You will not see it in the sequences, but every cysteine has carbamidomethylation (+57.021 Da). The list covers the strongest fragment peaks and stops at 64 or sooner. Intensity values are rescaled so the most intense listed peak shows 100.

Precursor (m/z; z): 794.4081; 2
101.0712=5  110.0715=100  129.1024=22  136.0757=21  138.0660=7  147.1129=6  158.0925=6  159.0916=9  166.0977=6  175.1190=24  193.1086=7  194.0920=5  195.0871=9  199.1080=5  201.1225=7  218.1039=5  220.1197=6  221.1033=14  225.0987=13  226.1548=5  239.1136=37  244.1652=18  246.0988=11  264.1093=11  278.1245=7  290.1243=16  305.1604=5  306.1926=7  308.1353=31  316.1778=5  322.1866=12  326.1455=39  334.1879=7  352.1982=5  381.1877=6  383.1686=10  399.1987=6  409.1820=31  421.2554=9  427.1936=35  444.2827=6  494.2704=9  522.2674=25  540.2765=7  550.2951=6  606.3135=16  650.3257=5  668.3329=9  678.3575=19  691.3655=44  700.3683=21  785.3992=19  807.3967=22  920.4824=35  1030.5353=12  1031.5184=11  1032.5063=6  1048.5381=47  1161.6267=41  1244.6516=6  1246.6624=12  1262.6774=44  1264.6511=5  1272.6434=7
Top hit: TSHTIQLEQEVFR - confident
Modified residues: none
Chemical formula: C69H110N20O23
Precursor mass error: -2.3 ppm
Backbone bonds with an ion: 11 of 12
Protein: Leucine-rich repeat-containing protein DDB_G0290503 isoform X1 (LOC106569441, A0ABM3CUI0)
Location: 103-115
Taxon: Salmo salar
Precursor neutral mass: 1586.802 Da
Peak labels:
101.0712=5[immonium Q]  110.0715=100[immonium H]  129.1024=22[unassigned]  136.0757=21[unassigned]  138.0660=7[unassigned]  147.1129=6[unassigned]  158.0925=6[y1-17]  159.0916=9[unassigned]  166.0977=6[unassigned]  175.1190=24[y1]  193.1086=7[unassigned]  194.0920=5[unassigned]  195.0871=9[unassigned]  199.1080=5[unassigned]  201.1225=7[unassigned]  218.1039=5[unassigned]  220.1197=6[unassigned]  221.1033=14[HT-18 internal]  225.0987=13[SH internal]  226.1548=5[unassigned]  239.1136=37[HT internal]  244.1652=18[unassigned]  246.0988=11[unassigned]  264.1093=11[unassigned]  278.1245=7[unassigned]  290.1243=16[unassigned]  305.1604=5[y2-17]  306.1926=7[unassigned]  308.1353=31[b3-18]  316.1778=5[unassigned]  322.1866=12[y2]  326.1455=39[b3]  334.1879=7[HTI-18 internal]  352.1982=5[HTI internal]  381.1877=6[unassigned]  383.1686=10[unassigned]  399.1987=6[a4]  409.1820=31[b4-18]  421.2554=9[y3]  427.1936=35[b4]  444.2827=6[unassigned]  494.2704=9[unassigned]  522.2674=25[b5-18]  540.2765=7[b5]  550.2951=6[y4]  606.3135=16[unassigned]  650.3257=5[b6-18]  668.3329=9[b6]  678.3575=19[y5]  691.3655=44[y11-18(2+)]  700.3683=21[y11(2+)]  785.3992=19[parent-18(2+)]  807.3967=22[y6]  920.4824=35[y7]  1030.5353=12[y8-18]  1031.5184=11[y8-17]  1032.5063=6[unassigned]  1048.5381=47[y8]  1161.6267=41[y9]  1244.6516=6[y10-18]  1246.6624=12[unassigned]  1262.6774=44[y10]  1264.6511=5[unassigned]  1272.6434=7[unassigned]

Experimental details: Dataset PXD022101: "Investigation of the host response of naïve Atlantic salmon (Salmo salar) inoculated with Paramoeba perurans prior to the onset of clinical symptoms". The biological material was derived from Salmo salar. Sample conditions: material: blood serum. Digestion of the proteins employed trypsin. Instrument: Q Exactive (fragmentation by HCD).